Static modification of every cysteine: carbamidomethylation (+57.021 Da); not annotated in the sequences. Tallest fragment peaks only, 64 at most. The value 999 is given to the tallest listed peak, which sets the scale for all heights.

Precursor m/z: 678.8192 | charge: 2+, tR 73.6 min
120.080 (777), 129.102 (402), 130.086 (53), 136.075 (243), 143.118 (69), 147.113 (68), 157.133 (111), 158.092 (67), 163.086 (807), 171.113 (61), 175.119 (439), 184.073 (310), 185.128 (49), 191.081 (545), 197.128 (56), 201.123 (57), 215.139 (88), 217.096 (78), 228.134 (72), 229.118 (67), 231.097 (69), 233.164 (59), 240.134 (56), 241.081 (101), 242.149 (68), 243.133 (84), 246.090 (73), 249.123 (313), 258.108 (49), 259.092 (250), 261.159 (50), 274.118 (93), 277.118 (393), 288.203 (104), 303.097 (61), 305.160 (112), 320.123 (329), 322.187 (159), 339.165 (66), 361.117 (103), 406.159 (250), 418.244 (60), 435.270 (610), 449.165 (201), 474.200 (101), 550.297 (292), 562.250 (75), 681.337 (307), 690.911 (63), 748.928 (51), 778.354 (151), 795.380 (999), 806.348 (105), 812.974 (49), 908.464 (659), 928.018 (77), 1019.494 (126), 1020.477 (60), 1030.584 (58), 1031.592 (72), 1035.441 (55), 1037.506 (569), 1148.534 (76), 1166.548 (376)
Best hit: [Carbamyl]-FEELNMDLFR
ID confidence: 99%
Modified residues: carbamylation on the N-terminus
Elemental formula: C60H89N15O19S
Calculated monoisotopic mass: 1355.6180 Da
Bond coverage: 9 of 9
Source protein: Endoplasmic reticulum chaperone BiP (HSPA5, P11021)
Residues: 327-336
Measured neutral mass: 1355.624 Da
Order not shown by the fragments: none
Fragment assignments: [(175.119, "y1"), (322.187, "y2"), (435.270, "y3"), (550.297, "y4"), (681.337, "y5"), (795.380, "y6"), (908.464, "y7"), (1037.506, "y8"), (1166.548, "y9"), (191.081, "b1"), (320.123, "b2"), (449.165, "b3"), (562.250, "b4"), (1035.441, "b8"), (158.092, "y1-NH3"), (305.160, "y2-NH3"), (418.244, "y3-NH3"), (778.354, "y6-NH3"), (1019.494, "y8-H2O"), (1020.477, "y8-NH3"), (1148.534, "y9-H2O"), (163.086, "a1"), (201.123, "internal-DL-CO"), (215.139, "internal-EL-CO"), (228.134, "internal-LN"), (229.118, "internal-DL"), (231.097, "internal-EE-CO"), (233.164, "internal-LF-CO"), (241.081, "internal-EE-H2O"), (243.133, "internal-EL"), (246.090, "internal-NM"), (259.092, "internal-EE"), (261.159, "internal-LF"), (361.117, "internal-NMD"), (474.200, "internal-LNMD"), (120.080, "imm F")]

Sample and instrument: Species: Homo sapiens. Recorded for this sample: clinical group: histologically normal; time: fetal; material: testis; extract: basic reversed-phase peptide fractionation; method: basic reversed-phase fractionation, LTQ Orbitrap Elite; fraction: 28. Enzymatic digestion was performed using trypsin. Dissociation method: HCD.